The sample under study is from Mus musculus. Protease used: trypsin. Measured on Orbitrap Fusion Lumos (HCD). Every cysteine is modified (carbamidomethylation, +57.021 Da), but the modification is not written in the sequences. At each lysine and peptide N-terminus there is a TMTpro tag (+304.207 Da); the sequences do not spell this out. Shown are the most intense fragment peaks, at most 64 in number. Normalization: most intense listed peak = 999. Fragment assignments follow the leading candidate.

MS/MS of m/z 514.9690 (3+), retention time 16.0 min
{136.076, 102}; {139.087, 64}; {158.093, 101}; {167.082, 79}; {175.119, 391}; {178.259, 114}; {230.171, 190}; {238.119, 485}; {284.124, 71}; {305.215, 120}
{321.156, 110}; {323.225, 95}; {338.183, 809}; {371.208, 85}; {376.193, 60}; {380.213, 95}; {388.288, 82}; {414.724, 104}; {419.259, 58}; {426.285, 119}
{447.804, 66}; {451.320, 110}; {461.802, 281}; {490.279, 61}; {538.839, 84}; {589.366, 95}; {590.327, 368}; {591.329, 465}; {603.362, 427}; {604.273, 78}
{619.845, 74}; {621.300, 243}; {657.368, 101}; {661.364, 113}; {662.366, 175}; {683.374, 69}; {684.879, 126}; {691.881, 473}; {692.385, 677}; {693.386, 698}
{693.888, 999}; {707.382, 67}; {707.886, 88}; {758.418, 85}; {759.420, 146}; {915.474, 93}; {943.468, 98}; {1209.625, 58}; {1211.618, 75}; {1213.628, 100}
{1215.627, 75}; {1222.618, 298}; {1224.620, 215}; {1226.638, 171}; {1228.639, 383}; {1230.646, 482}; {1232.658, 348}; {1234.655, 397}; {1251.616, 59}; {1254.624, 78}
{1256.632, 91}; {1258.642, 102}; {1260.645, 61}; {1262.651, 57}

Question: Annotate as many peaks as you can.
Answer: 175.119 [y1] | 338.183 [y2] | 621.300 [y5] | 419.259 [b1] | 426.285 [b2++] | 461.802 [b3++] | 538.839 [b5++] | 603.362 [b6++] | 158.093 [y1-NH3] | 321.156 [y2-NH3] | 604.273 [y5-NH3] | 284.124 [int. PGE] | 136.076 [immonium Y] | 305.215 [intact tag]

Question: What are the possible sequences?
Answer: NKAPGEYR, 0.99

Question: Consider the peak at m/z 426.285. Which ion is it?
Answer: For m/z 426.285, the assignment is b2++: the first 2 residues (NK), charge 2+.

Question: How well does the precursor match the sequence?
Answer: The error is +2.6 ppm relative to the theoretical m/z of 514.9677.

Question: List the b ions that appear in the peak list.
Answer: b1, b2, b3, b5 and b6.

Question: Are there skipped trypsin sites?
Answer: 1 missed, following K2.